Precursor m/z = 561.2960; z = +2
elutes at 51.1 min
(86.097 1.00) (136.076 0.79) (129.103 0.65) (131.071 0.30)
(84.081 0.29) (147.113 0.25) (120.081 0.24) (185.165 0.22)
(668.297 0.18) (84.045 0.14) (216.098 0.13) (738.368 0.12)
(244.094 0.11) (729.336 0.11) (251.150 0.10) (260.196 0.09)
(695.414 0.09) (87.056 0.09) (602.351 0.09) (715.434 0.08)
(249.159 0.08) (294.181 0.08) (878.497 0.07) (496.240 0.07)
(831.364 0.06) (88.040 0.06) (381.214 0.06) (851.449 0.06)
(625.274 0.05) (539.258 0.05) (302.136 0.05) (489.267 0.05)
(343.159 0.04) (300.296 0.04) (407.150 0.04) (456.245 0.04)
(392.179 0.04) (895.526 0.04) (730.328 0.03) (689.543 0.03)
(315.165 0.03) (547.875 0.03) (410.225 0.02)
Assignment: NEYILNDIK - 0.99
PTMs: none; Molecular formula: C50H80N12O17; Calculated monoisotopic mass: 1120.5764 Da; Mass error: +0.9 ppm; Bonds covered: 6 of 8; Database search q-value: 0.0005; Protein match: Rhoptry neck protein 3 (PF3D7_1252100, Q8I4R5); Protein's organism: Plasmodium falciparum; Residues the ladder does not order: N1-E2, N6-D7
Identified fragments: 84.05 imm. E-H2O; 84.08 imm. K-NH3; 86.10 imm. L/I; 87.06 a1; 88.04 imm. D; 129.10 y1-H2O; 136.08 imm. Y; 147.11 y1; 216.10 a2; 244.09 b2; 260.20 y2; 343.16 internal LND; 407.15 b3; 456.25 internal ILND; 489.27 y4; 602.35 y5; 715.43 y6; 878.50 y7

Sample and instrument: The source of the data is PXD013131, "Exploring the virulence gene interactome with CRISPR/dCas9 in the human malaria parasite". Sample source (organism): Plasmodium falciparum 3D7. The study identifies proteins associated with var virulence gene regulatory elements in Plasmodium falciparum by targeting a tagged, catalytically inactive Cas9 to var promoters or introns, cross-linking, and immunoprecipitating chromatin for label-free proteomics. A non-targeted dCas9 strain served as background control, with replicate immunoprecipitations per strain. Recorded for this sample: strain: 3D7. Digested with trypsin. The instrument was Q Exactive HF-X, and the fragmentation method was HCD.